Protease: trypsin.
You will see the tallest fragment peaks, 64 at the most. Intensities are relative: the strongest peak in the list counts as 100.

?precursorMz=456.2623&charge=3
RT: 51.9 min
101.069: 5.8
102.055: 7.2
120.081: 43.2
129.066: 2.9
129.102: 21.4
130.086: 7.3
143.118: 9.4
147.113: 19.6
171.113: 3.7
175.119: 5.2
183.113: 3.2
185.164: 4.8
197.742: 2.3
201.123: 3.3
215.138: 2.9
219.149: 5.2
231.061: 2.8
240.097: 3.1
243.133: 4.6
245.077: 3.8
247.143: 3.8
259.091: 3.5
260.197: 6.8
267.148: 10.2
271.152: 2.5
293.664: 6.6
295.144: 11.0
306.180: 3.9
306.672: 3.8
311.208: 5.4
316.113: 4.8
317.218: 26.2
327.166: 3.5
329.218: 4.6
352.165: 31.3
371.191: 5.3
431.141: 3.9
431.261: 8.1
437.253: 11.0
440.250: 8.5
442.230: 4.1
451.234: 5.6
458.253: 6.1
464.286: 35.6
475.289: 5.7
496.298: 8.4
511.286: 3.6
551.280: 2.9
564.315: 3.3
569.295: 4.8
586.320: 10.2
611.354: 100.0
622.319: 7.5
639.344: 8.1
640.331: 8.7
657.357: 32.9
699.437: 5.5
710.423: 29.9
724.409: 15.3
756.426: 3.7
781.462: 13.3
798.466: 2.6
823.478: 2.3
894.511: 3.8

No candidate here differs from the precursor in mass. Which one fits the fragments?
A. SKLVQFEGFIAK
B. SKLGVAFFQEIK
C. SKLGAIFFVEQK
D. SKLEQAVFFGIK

Final answer: D, SKLEQAVFFGIK.

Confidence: very high, 99%
Fragment matches:
- Imm-Q, 101.069
- Imm-E, 102.055
- Imm-F, 120.081
- y1-H2O, 129.102
- y1-NH3, 130.086
- internal AV-CO, 143.118
- y1, 147.113
- internal AV, 171.113
- internal LE-CO, 215.138
- internal VF-CO, 219.149
- internal LE, 243.133
- internal VF, 247.143
- y2, 260.197
- internal FF-CO, 267.148
- b5++, 293.664
- internal FF, 295.144
- y5++, 306.180
- b3-H2O, 311.208
- y3, 317.218
- b3, 329.218
- internal FFG, 352.165
- internal LEQ, 371.191
- b4-H2O, 440.250
- internal LEQA, 442.230
- internal VFFG, 451.234
- y4, 464.286
- b5-NH3, 569.295
- b5, 586.320
- y5, 611.354
- b6-H2O, 639.344
- b6-NH3, 640.331
- b6, 657.357
- y6, 710.423
- b7, 756.426
- y7, 781.462
Further peaks fit a co-eluting peptide: LDDEAVIDALHR [z=3] - y1 175.119, y4 496.298, y6 724.409, y7 823.478, y8 894.511